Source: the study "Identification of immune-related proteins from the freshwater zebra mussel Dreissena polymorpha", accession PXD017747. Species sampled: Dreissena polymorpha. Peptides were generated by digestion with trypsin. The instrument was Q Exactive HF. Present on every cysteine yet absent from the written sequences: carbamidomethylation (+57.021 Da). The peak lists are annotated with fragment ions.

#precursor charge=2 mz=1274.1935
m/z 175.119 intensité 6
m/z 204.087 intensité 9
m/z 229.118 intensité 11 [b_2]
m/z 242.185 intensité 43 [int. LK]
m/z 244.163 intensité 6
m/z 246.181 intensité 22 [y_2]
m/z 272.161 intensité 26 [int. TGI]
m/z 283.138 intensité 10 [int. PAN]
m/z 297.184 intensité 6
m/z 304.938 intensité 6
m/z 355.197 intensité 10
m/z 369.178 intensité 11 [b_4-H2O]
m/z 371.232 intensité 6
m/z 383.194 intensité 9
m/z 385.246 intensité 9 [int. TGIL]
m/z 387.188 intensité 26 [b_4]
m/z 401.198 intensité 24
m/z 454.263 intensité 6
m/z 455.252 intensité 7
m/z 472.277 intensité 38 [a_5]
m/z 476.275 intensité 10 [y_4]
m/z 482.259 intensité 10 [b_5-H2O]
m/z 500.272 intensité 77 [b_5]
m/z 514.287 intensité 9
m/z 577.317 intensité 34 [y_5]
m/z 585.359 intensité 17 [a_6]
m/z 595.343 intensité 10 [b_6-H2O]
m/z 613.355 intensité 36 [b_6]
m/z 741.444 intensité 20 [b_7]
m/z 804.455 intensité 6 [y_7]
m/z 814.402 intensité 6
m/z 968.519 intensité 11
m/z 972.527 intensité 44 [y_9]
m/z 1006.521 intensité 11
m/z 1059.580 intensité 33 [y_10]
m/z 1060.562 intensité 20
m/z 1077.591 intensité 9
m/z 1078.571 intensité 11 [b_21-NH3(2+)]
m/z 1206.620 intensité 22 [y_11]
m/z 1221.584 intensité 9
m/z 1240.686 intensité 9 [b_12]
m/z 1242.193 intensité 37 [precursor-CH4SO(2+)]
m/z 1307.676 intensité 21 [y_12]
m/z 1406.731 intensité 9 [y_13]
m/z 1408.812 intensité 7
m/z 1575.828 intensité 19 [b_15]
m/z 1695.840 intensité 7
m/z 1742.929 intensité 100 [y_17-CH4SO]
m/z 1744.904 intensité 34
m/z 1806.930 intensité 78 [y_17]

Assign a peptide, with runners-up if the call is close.
1. VETGILKPGM(+15.99)VVTFSPANITTEVK, 99%

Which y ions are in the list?
y2, y4, y5, y7, y9, y10, y11, y12, y13 and y17.

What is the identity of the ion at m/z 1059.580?
The ion at m/z 1059.580 is y_10, corresponding to the last 10 residues (SPANITTEVK), charge 1+.

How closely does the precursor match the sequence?
m/z calculated: 1274.1906. Resulting error: +2.3 ppm.

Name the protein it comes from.
Elongation factor 1-alpha (DPMN_070061, A0A9D3Z4Q3), residues 267 to 290; it is shared, with other genes numbering 2.